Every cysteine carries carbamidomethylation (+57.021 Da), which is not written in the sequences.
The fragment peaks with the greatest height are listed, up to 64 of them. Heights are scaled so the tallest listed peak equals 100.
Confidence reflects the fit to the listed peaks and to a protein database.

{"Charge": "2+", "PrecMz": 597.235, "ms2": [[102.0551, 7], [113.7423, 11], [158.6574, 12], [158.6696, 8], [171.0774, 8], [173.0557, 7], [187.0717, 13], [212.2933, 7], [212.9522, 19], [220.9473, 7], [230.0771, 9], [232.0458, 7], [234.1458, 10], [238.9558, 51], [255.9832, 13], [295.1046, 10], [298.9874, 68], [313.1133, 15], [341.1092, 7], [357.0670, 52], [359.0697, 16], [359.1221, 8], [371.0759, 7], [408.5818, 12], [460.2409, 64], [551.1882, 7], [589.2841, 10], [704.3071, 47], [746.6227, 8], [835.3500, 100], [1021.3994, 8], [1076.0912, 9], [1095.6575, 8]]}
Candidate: GDGEMDEPESK (prob. 99%)
Modified residues: none | Elemental formula: C46H72N12O23S | Share of listed intensity explained: 44% | Backbone bonds with an ion: 7 of 10 | Taxon: Escherichia coli
Fragment assignments:
mz,ion
102.0551,immonium E
173.0557,b2
187.0717,internal GE
230.0771,b3
234.1458,y2
341.1092,b4-H2O
359.1221,b4
460.2409,y4
589.2841,y5
704.3071,y6
835.3500,y7

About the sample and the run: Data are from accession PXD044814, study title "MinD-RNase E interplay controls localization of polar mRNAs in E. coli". Taxonomy: Escherichia coli. The study asks which proteins localize E. coli mRNAs to the cell poles. Polar transcripts tagged with MS2 binding sites, or an untagged binding-site control, were expressed in a minicell-producing strain. Proteins bound to MS2-GFP were pulled down from purified minicells with anti-GFP and identified by LC-MS/MS. Experimental condition: strain: chi1488 (minicell-producing); material: minicells (cell poles); extract: anti-GFP pull-down of MS2-GFP-bound RNA, on-bead tryptic digest. Peptides were produced with trypsin as the protease. The instrument was Q Exactive Plus. Fragment peaks have been charge-reduced to 1+ wherever their charge could be determined.